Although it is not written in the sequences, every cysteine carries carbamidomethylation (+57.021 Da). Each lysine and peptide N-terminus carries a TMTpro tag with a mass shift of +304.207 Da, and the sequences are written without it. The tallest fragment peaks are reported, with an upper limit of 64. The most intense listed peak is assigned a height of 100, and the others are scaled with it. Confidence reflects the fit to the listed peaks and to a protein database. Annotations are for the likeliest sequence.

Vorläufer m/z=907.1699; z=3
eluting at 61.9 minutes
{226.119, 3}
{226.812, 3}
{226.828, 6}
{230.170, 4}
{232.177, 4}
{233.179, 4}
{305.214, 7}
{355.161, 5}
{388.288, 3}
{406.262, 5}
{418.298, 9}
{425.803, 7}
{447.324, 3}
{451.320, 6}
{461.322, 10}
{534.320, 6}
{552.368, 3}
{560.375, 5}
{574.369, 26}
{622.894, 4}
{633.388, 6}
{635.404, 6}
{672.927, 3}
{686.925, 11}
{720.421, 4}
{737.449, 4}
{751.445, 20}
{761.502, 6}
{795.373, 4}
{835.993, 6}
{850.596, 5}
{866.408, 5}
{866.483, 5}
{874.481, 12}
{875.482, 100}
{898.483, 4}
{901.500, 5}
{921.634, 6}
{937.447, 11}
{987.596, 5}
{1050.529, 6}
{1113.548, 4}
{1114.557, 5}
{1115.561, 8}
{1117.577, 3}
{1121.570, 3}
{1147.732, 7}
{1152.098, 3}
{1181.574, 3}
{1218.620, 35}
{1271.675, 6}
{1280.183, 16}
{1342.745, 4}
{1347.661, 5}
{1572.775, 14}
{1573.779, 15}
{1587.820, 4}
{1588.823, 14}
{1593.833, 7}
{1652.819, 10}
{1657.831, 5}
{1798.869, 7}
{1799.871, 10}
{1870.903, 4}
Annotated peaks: y7 at 795.373 | y8 +A at 866.408 | y9 +A at 937.447 | y10 +L at 1050.529 | y11 +A at 1121.570 | y12 +P at 1218.620 | y13 +E at 1347.661 | y15 +PQ at 1572.775 | y17 +PE at 1798.869 | b1 +L at 418.298 | b2 +K at 850.596 | b2^2 at 425.803 | b3 +A at 921.634 | b3^2 at 461.322 | b5 +PE at 1147.732 | b5^2 at 574.369 | b6^2 +P at 622.894 | b7^2 +Q at 686.925 | b8^2 +E at 751.445 | prec-NH3^3 at 901.500 | EPQ internal at 355.161 | cleaved tag at 305.214 | y15 13C at 1573.779 | y17 13C at 1799.871
Possible peptides:
  LKAPEPQEPALAANSQSFGR (almost certain)
Modified residues: only the fixed ones | Chemical formula: C108[13C]14H197N29[15N]4O36 | Monoisotopic mass: 2718.4950 Da | Mass error: -2.6 ppm | Share of listed intensity explained: 43% | Precursor neutral mass: 2718.488 Da

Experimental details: Protease for the digest: trypsin. The data come from Orbitrap Fusion Lumos.